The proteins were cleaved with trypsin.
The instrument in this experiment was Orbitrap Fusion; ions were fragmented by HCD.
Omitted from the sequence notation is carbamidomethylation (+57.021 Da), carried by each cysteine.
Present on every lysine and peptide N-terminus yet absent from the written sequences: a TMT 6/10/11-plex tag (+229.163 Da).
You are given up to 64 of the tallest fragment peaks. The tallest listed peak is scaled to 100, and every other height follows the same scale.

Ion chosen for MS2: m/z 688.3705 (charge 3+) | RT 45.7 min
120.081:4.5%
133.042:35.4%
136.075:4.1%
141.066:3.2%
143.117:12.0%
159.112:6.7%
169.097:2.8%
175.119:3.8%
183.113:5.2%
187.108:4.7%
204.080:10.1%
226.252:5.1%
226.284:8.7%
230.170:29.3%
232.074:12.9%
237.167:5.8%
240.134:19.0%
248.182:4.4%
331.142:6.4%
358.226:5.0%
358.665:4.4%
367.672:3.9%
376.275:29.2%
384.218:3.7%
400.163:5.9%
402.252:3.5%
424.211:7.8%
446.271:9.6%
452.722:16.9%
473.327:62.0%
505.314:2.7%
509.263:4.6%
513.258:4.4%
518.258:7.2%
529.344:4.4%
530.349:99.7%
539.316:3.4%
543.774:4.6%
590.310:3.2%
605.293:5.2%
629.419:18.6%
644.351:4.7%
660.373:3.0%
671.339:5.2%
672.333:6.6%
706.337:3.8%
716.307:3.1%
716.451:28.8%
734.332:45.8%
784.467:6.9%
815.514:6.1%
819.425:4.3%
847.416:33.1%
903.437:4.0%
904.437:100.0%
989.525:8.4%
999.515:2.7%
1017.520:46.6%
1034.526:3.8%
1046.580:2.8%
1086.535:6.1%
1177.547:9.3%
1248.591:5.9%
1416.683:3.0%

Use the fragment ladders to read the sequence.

Precursor record: m/z 688.3705 | charge 3+ | neutral mass 2062.090 Da.

Start at 19.018 (water plus a proton) and follow the y series from the C-terminus:
y1 376.275: +357.257 = K(+229.16)
y2 473.327: +97.052 = P
y3 530.349: +57.022 = G
y4 629.419: +99.070 = V
y5 716.451: +87.032 = S
y6 815.514: +99.063 = V
y8 1046.580: +231.066 = a gap that could be A + C(+57.02)
Step from the last y ion to MH+: 1016.52 = residues left unassigned

b series from the N-terminal end, starting value H+ (1.007):
b1 358.226: +357.219 = Q with the terminal +229.16
b2 518.258: +160.032 = C(+57.02)
b3 605.293: +87.035 = S
b4 734.332: +129.039 = E
b5 847.416: +113.084 = L/I
b6 904.437: +57.021 = G
b7 1017.520: +113.083 = L/I
b8 1177.547: +160.027 = C(+57.02)
b9 1248.591: +71.044 = A

Spectrum assigned to QCSELGICAVSVGPK (calc. 2062.096 Da). Telling L from I takes more than these masses.

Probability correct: 0.99
Fragment matches: 376.275 is y_1, 473.327 is y_2, 237.167 is y_2++, 530.349 is y_3, 629.419 is y_4, 716.451 is y_5, 815.514 is y_6, 1046.580 is y_8, 358.226 is b_1, 518.258 is b_2, 605.293 is b_3, 734.332 is b_4, 847.416 is b_5, 904.437 is b_6, 1017.520 is b_7, 1177.547 is b_8, 1248.591 is b_9, 999.515 is b_7-H2O, 1416.683 is b_11-H2O, 706.337 is a_4, 819.425 is a_5, 989.525 is a_7, 159.112 is internal-VS-CO, 169.097 is internal-VS-H2O, 187.108 is internal-VS, 204.080 is internal-CA-CO, 232.074 is internal-CA, 331.142 is internal-GIC, 133.042 is Imm-C(cam), 230.170 is cleaved tag